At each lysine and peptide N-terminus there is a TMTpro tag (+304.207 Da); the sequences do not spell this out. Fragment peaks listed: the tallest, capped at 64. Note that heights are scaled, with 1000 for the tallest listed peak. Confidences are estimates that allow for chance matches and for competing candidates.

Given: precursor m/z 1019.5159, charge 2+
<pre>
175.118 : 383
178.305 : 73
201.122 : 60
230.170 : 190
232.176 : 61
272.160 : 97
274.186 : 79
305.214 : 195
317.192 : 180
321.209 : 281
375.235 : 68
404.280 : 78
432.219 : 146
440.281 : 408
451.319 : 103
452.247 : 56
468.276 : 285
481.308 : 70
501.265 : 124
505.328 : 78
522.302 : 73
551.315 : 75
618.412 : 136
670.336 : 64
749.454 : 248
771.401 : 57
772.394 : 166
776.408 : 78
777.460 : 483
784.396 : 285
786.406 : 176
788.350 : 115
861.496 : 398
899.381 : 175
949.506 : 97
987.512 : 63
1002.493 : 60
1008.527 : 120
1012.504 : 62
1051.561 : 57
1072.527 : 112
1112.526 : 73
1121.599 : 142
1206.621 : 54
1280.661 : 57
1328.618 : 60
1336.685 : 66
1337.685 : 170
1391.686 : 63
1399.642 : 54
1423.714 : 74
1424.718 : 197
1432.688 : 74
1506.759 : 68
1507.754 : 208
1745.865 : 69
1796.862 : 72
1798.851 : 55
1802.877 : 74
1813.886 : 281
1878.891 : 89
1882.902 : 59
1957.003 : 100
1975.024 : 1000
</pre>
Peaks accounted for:
y1	175.118
y2	274.186
intact tag	305.214
y3	375.235
a1	440.281
b1	468.276
y4	522.302
b2-CH4SO	551.315
y7	777.460
y9	949.506
parent-CH4SO^2+	987.512
y11	1121.599
y14	1336.685
y15	1423.714
y16-CH4SO	1506.759
Rank 1: YM[+15.9949]SGGTATGDAIAFTVR - 99%
PTMs: oxidation on M2
Precursor mass error: +0.5 ppm
Share of listed intensity explained: 28%
Bond coverage: 10 of 16
Protein match: Cochlin (Coch, Q62507)
Location: 441-457
Precursor neutral mass: 2037.017 Da
Residues whose order the peaks leave open: G4-T6, A7-T8, G9-D10, A11-A13

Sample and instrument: Species sampled: Mus musculus. Recorded for this sample: strain: C57BL/6J; genotype: wild type; mixed in run: ages 6, 15, 24 and 30 months. Digestion enzyme: trypsin. The experiment used Orbitrap Fusion Lumos as its mass spectrometer.